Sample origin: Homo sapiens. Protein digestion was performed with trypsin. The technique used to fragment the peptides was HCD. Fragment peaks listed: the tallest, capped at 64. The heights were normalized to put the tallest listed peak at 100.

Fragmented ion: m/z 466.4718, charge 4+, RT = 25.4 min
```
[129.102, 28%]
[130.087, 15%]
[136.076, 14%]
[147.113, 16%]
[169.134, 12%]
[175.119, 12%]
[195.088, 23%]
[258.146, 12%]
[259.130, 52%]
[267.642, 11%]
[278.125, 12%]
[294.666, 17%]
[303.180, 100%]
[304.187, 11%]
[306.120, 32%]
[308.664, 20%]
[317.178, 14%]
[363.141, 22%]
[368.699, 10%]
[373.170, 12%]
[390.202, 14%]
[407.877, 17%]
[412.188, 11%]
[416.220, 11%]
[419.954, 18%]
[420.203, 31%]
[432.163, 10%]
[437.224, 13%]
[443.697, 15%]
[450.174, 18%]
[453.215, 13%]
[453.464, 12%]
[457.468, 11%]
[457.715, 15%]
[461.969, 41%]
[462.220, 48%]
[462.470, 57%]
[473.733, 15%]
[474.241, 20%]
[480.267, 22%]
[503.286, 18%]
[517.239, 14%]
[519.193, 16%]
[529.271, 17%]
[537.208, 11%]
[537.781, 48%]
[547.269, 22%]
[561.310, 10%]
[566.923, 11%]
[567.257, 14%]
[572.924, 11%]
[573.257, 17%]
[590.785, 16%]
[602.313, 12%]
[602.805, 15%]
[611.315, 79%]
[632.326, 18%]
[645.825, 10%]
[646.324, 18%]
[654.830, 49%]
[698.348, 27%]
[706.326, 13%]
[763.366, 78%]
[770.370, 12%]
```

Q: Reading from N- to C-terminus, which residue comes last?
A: K, lysine.

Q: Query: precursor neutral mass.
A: 1861.858 Da. Working: subtract the proton mass 1.00728 from the m/z, then multiply by 4.

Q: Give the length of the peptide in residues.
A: It contains 16 residues.

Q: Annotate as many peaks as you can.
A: 129.102 is y1-H2O, 130.087 is y1-NH3, 147.113 is y1, 195.088 is internal GH, 258.146 is y2-H2O, 259.130 is y2-NH3, 306.120 is b3-H2O, 363.141 is b4-H2O, 407.877 is y9^3, 419.954 is y14^4, 420.203 is y14^4+i, 450.174 is b5-H2O, 461.969 is parent-H2O^4, 462.220 is parent-NH3^4, 462.470 is parent-NH3^4+i, 480.267 is y7^2, 529.271 is y8-NH3^2, 537.208 is b6-H2O, 537.781 is y8^2, 572.924 is b15^3, 573.257 is b15^3+i, 602.313 is y9-H2O^2, 602.805 is y9-NH3^2, 611.315 is y9^2, 645.825 is y10-H2O^2, 646.324 is y10-NH3^2, 654.830 is y10^2, 698.348 is y11^2, 770.370 is y13^2

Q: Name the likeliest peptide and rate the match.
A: EGHGSSSFDRELEREK
Estimated confidence: very high